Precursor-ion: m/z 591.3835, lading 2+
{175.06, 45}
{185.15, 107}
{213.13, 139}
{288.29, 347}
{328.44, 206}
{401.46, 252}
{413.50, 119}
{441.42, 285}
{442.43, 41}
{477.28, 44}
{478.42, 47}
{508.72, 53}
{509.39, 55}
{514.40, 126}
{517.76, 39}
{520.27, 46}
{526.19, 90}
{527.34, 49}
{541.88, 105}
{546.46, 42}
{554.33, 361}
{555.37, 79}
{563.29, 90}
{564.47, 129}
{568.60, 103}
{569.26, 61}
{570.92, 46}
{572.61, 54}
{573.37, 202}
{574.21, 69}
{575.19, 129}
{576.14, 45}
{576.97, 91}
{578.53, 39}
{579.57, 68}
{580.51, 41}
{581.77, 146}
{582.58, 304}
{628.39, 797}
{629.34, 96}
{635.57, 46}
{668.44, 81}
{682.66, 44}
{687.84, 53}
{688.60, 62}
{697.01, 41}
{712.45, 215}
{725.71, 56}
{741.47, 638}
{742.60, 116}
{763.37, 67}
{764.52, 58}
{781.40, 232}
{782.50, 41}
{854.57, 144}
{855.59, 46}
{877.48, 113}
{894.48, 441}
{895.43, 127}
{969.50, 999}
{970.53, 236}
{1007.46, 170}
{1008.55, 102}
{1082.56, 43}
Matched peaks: 175.06 y1, 185.15 a2, 213.13 b2, 288.29 y2, 401.46 y3, 441.42 b4, 442.43 b4 iso1, 514.40 y4, 541.88 y9^2, 554.33 b5, 555.37 b5 iso1, 582.58 precursor-18^2, 628.39 y5, 629.34 y5 iso1, 668.44 b6, 741.47 y6, 742.60 y6 iso1, 763.37 b7-18, 781.40 b7, 782.50 b7 iso1, 854.57 y7, 855.59 y7 iso1, 877.48 b8-17, 894.48 b8, 895.43 b8 iso1, 969.50 y8, 970.53 y8 iso1, 1007.46 b9, 1008.55 b9 iso1, 1082.56 y9
Call: VLDLINLLLR
Match confidence: 0.99
Theoretical neutral mass: 1180.7543 Da; Cleavages seen: 9 of 9; Source protein: Exosome complex component 10 homolog (BEMITA_LOCUS4523, A0A9P0A409); Location: 65-74; Precursor neutral mass: 1180.752 Da

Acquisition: The sample was sourced from Bemisia tabaci. The sample: material: whole adult insects; medium: cotton seedlings. Proteolysis: trypsin. The instrument used was LTQ Orbitrap Velos. The fragment scans are low resolution (about ±0.5 m/z).